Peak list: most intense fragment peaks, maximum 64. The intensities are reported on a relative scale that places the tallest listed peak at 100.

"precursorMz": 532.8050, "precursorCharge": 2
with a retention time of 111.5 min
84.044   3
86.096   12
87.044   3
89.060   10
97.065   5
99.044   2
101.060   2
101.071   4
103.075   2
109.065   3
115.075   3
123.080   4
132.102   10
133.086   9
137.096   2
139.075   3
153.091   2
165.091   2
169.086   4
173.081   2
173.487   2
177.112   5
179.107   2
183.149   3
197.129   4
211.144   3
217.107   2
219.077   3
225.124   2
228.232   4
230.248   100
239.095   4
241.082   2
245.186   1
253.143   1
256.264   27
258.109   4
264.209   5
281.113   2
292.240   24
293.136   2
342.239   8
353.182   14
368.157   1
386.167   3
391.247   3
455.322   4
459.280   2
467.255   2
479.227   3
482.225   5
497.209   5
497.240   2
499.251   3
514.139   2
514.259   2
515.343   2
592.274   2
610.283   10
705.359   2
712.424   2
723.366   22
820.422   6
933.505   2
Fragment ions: 84.044: a1, 86.096: imm L/I, 101.071: imm Q, 132.102: y1, 197.129: a2, 225.124: b2, 245.186: y2, 342.239: y3, 353.182: b3, 368.157: QEQ-H2O internal, 386.167: QEQ internal, 455.322: y4, 482.225: b4, 499.251: LQEQ internal, 592.274: b5-H2O, 610.283: b5, 705.359: b6-H2O, 712.424: y6, 723.366: b6, 820.422: b7, 933.505: b8
Candidate peptides:
* (-17.03)-QLQEQLPLI: 99%
Error: +3.8 ppm
Matched intensity: 31%
Cleavages seen: 7 of 8
From protein: Ephrin type-B receptor 3 (EPHB3, P54753)
Position in protein: 552-560
Precursor neutral mass: 1063.595 Da

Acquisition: Organism(s): Homo sapiens. HLA-I complexes from SK-N-MC/HLA-A*02:01 cells were immunoprecipitated (bb7.2 then w6/32) and acid-eluted. Peptides were fractionated on monolithic C18 RP-HPLC into pools, then analysed label-free on an Orbitrap Fusion. Conditions of this sample: run type: fraction series; strain: SK-N-MC expressing HLA-A*02:01; material: cells; health: Ewing sarcoma; treatment: untreated; extract: HLA class I peptides (bb7.2 immunoprecipitation); fraction: 3. Data were acquired on peptides that had not been treated with a protease. MS instrument: Orbitrap Fusion.